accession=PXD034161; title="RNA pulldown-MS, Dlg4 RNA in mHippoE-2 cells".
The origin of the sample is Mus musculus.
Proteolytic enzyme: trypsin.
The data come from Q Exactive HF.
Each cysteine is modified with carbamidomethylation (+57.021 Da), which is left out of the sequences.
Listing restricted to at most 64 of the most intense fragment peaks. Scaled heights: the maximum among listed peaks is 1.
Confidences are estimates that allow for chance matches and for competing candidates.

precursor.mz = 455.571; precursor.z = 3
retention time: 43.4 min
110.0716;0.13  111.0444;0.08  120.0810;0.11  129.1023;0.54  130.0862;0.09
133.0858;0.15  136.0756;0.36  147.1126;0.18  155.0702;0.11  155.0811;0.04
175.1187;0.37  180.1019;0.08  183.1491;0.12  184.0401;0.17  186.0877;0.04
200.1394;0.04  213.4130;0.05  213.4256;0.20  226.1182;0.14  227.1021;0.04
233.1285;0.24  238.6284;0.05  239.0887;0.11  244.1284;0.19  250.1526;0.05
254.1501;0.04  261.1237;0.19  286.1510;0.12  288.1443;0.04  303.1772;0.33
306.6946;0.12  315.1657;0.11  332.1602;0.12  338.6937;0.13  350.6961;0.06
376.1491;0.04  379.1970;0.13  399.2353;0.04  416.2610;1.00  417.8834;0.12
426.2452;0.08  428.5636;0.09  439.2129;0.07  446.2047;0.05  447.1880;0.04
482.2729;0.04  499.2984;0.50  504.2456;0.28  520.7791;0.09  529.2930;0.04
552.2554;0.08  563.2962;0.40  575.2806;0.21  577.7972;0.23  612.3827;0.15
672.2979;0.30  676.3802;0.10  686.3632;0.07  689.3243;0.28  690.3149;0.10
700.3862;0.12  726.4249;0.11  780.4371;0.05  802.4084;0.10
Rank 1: KDPYANLM[+15.9949]LQR
Reliability: 99%
PTMs: oxidation on M8; Theoretical neutral mass: 1363.6918 Da; Intensity explained: 61%; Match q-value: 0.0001; Source protein: Protein PAT1 homolog 1 (Patl1, Q3TC46); Residues: 398-408; Taxon: Mus musculus; Residues the ladder does not order: K1-D2, P3-Y4
Explained peaks: 416.26 y3 | 499.30 y4-CH4SO | 563.30 y4 | 175.12 y1 | 136.08 Imm-Y | 303.18 y2 | 672.30 b6-NH3 | 504.25 b4 | 689.32 b6 | 233.13 PY-CO internal | 575.28 b5 | 261.12 PY internal | 244.13 b2 | 612.38 y5-CH4SO | 226.12 b2-H2O | 338.69 y5(2+) | 306.69 y5-CH4SO(2+) | 286.15 y2-NH3 | 332.16 PYA internal | 726.42 y6-CH4SO | 802.41 b7 | 676.38 y5 | 446.20 PYAN internal | 399.24 y3-NH3 | 447.19 DPYA internal | 227.10 b2-NH3 | 376.15 DPY internal | 288.14 b5(2+) | 186.09 AN internal